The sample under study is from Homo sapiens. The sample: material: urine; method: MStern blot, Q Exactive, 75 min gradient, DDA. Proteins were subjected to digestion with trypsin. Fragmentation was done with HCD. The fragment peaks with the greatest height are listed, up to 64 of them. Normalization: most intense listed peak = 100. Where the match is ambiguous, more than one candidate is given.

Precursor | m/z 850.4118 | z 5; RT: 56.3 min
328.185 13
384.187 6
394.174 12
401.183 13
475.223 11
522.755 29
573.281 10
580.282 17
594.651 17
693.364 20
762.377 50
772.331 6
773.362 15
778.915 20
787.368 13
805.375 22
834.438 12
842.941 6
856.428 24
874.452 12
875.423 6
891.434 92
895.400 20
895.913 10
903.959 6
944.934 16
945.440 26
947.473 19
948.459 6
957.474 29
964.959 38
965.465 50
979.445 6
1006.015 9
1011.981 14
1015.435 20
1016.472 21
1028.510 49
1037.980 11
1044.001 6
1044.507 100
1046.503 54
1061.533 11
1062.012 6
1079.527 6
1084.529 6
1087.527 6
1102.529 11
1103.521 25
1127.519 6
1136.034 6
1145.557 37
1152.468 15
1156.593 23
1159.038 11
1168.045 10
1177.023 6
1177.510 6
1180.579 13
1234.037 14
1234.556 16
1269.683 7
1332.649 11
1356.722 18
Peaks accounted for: 1028.51 y8, 957.47 y7, 945.44 b16^2 iso1, 856.43 y6, 1156.59 y9, 693.36 y5, 778.92 y13^2, 1015.44 b8, 895.40 b15^2, 1356.72 y11, 594.65 y15^3, 580.28 y4, 944.93 b16^2, 1234.04 b20^2, 1180.58 y19^2, 834.44 y14-NH3^2, 1037.98 b17^2, 1006.02 y17^2, 1269.68 y10, 772.33 b6, 842.94 y14^2, 1087.53 y18^2, 1177.02 b19^2
Best hit: APYYNYKDPAGHFHQVWYDNPQSISLKATYIQNYR, probability 99%
Modifications: none | Monoisotopic mass: 4247.0290 Da | Protein match: Di-N-acetylchitobiase (CTBS, Q01459) | Position in protein: 313-347 | Residues whose order the peaks leave open: A1-Y6, K7-D8, P9-Q15, S23-I24, Q32-R35